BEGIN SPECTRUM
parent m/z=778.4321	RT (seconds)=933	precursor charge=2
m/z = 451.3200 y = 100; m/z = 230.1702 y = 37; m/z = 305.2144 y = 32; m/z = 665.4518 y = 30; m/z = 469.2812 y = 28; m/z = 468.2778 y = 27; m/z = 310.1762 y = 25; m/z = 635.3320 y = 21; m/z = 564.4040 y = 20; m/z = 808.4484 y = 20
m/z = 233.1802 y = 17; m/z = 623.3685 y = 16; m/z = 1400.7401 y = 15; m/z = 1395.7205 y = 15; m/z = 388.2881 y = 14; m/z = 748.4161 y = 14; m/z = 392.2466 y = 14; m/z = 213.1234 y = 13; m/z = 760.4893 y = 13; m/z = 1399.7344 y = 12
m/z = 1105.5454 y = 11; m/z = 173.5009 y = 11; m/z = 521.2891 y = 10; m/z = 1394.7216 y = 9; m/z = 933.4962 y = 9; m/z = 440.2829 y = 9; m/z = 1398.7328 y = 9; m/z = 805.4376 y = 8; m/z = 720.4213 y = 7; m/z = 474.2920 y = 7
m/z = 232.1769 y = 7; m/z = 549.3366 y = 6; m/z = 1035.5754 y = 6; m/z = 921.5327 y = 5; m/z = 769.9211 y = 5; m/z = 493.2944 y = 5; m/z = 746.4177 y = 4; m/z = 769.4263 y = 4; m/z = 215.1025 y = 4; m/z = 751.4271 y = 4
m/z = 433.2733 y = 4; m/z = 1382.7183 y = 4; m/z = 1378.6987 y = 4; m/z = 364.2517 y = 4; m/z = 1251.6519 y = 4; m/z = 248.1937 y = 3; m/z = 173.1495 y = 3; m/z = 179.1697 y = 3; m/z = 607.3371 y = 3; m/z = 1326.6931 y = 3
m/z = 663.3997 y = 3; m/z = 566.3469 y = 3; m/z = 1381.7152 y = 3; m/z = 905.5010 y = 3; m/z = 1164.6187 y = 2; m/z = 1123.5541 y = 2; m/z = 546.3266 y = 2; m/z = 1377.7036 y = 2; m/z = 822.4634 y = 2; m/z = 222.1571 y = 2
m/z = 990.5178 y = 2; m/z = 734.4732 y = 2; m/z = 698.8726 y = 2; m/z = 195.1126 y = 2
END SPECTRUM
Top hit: [TMTpro]-SENLGQGDK[TMTpro]
P(correct): 99%
Modifications: a TMTpro tag on the N-terminus and a TMTpro tag on K9; Theoretical neutral mass: 1554.8499 Da; Mass error: -0.1 ppm; Bonds covered: 8 of 8; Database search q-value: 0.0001; Source protein: Replication protein A subunit (Rpa1, Q7TP21); Position in protein: 508-516; Neutral mass: 1554.850 Da; Stretches of unproven order: none
Explained peaks: 305.2144 intact tag | 364.2517 a1 | 392.2466 b1 | 451.3200 y1 | 493.2944 a2 | 521.2891 b2 | 566.3469 y2 | 607.3371 a3 | 623.3685 y3 | 635.3320 b3 | 720.4213 a4 | 748.4161 b4 | 751.4271 y4 | 769.4263 prec-H2O++ | 769.9211 prec-NH3++ | 805.4376 b5 | 808.4484 y5 | 905.5010 a6 | 921.5327 y6 | 933.4962 b6 | 990.5178 b7 | 1035.5754 y7 | 1105.5454 b8 | 1164.6187 y8

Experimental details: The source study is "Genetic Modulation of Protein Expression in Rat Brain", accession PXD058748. This one is from Rattus norvegicus. Experimental condition: material: whole brain. Proteolytic enzyme: trypsin. Tandem mass spectra were obtained on Orbitrap Fusion by means of HCD fragmentation.